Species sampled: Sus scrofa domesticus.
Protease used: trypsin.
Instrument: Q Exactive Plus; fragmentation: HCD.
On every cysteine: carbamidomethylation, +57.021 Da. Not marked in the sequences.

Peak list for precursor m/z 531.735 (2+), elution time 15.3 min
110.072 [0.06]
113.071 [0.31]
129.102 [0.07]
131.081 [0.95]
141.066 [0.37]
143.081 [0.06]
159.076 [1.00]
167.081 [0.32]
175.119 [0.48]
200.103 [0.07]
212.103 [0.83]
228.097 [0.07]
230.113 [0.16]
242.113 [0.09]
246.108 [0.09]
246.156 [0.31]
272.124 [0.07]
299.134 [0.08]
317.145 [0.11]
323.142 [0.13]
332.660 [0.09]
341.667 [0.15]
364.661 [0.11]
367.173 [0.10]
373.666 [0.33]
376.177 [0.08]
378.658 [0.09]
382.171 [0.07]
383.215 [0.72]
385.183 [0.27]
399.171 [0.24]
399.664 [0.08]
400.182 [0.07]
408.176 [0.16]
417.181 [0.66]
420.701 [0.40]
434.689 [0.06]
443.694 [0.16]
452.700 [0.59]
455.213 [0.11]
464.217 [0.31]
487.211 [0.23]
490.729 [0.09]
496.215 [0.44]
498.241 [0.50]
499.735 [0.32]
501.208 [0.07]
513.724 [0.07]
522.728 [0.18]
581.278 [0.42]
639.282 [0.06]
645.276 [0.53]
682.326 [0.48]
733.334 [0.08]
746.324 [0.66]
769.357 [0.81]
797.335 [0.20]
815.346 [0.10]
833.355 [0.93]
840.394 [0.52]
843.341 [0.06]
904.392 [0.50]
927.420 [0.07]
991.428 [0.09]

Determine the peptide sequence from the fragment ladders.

The precursor at m/z 531.735 with charge 2+ has a neutral mass of 1061.455 Da.

y-ion series, C-terminus onward, starting at 19.018 (water plus a proton):
y1 175.119: +156.101 = R
y2 246.156: +71.037 = A
y3 383.215: +137.059 = H
y4 498.241: +115.026 = D
y5 645.276: +147.035 = M(+15.99)
y6 746.324: +101.048 = T
y7 833.355: +87.031 = S
y8 904.392: +71.037 = A
y9 991.428: +87.036 = S
From the end of the y ladder to the whole peptide (MH+): 71.03 = A

b-ion ladder, read starting at the N-terminus, from a single proton (1.007):
b2 159.076: +158.069 = tentatively A + S, or G + T, order unknown
b3 230.113: +71.037 = A
b4 317.145: +87.032 = S

The match is the peptide ASASTM(ox)DHAR. Its calculated mass is 1061.456 Da.

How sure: confident, 99%
What each peak is: 175.119: y1, 246.156: y2, 383.215: y3, 498.241: y4, 645.276: y5, 323.142: y5(2+), 746.324: y6, 373.666: y6(2+), 833.355: y7, 417.181: y7(2+), 904.392: y8, 452.700: y8(2+), 991.428: y9, 496.215: y9(2+), 159.076: b2, 230.113: b3, 317.145: b4, 581.278: y5-CH4SO, 682.326: y6-CH4SO, 341.667: y6-CH4SO(2+), 364.661: y6-H2O(2+), 769.357: y7-CH4SO, 815.346: y7-H2O, 385.183: y7-CH4SO(2+), 408.176: y7-H2O(2+), 840.394: y8-CH4SO, 420.701: y8-CH4SO(2+), 443.694: y8-H2O(2+), 927.420: y9-CH4SO, 464.217: y9-CH4SO(2+), 487.211: y9-H2O(2+), 141.066: b2-H2O, 212.103: b3-H2O, 299.134: b4-H2O, 400.182: b5-H2O, 131.081: a2, 499.735: precursor-CH4SO(2+), 522.728: precursor-H2O(2+), 228.097: internal SAS-H2O, 246.108: internal SAS, 110.072: imm H